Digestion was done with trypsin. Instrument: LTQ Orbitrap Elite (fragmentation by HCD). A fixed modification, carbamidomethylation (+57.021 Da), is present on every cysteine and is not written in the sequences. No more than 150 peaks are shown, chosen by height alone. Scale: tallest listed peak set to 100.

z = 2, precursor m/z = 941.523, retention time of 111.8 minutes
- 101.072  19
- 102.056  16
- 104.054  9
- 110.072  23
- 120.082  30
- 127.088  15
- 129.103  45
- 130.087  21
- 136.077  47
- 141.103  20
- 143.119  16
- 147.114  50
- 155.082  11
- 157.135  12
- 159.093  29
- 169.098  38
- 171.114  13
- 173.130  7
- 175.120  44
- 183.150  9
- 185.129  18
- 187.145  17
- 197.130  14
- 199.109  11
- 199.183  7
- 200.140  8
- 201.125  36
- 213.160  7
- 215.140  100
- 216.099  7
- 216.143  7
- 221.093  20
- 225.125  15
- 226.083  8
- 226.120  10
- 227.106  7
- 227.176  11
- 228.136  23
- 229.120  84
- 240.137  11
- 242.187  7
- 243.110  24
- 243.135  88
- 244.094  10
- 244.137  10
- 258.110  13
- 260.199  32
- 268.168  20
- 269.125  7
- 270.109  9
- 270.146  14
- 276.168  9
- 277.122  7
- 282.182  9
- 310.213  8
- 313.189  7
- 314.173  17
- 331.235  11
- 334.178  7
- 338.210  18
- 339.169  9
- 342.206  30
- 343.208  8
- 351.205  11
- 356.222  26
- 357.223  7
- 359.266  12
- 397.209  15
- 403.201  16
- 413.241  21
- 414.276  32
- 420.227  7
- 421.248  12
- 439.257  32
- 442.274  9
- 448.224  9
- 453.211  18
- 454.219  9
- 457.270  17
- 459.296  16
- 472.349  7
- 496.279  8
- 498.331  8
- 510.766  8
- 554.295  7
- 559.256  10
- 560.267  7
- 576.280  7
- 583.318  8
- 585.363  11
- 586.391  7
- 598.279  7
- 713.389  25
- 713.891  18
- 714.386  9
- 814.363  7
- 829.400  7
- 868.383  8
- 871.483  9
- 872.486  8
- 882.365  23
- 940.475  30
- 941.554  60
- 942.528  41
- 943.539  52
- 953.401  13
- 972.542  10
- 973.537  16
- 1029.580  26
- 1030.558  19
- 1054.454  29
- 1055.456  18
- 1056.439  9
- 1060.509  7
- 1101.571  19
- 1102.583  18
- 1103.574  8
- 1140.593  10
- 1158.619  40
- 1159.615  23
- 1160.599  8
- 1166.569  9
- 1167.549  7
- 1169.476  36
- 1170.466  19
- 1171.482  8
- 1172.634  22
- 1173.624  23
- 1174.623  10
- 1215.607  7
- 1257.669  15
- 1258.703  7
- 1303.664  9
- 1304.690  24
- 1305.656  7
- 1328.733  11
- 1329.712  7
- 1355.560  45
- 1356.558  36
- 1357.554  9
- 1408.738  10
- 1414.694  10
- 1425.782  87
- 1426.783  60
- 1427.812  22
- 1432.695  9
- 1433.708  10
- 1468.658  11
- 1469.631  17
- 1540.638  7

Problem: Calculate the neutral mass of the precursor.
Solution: It comes to 1881.031 Da, via (m/z − 1.00728) × 2.

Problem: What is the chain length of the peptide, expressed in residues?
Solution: Its length is 18 residues.

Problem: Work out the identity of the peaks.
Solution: 215.140 a2, 243.135 b2, 1425.782 y14, 1426.783 y14 isotope, 147.114 y1, 129.103 y1-H2O, 1158.619 y11, 439.257 b4-H2O, 260.199 y2, 1029.580 y10, 356.222 b3, 713.389 y14^2+, 1159.615 y11 isotope, 130.087 y1-NH3, 268.168 internal-PAV, 101.072 immonium Q, 338.210 b3-H2O, 713.891 y14^2+ isotope, 457.270 b4, 102.056 a1, 459.296 y4, 1257.669 y12, 225.125 b2-H2O, 397.209 internal-PAVE, 270.146 internal-TPA, 1328.733 y13, 331.235 y3, 972.542 y9, 1140.593 y11-H2O, 244.137 b2 isotope, 1408.738 y14-NH3, 714.386 y14^2+ 2nd isotope, 442.274 y4-NH3, 313.189 internal-ALQ, 216.143 a2 isotope, 357.223 b3 isotope, 242.187 y2-H2O

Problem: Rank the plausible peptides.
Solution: ELLTPAVEGTNNALQAIK
ID confidence: 0.99
Probably mixed in: YGLNQMAEEQENLVLK (2+, m/z 939.97): 221.093 b2, 334.178 b3, 359.266 y3, 448.224 b4, 472.349 y4, 576.280 b5, 1303.664 y11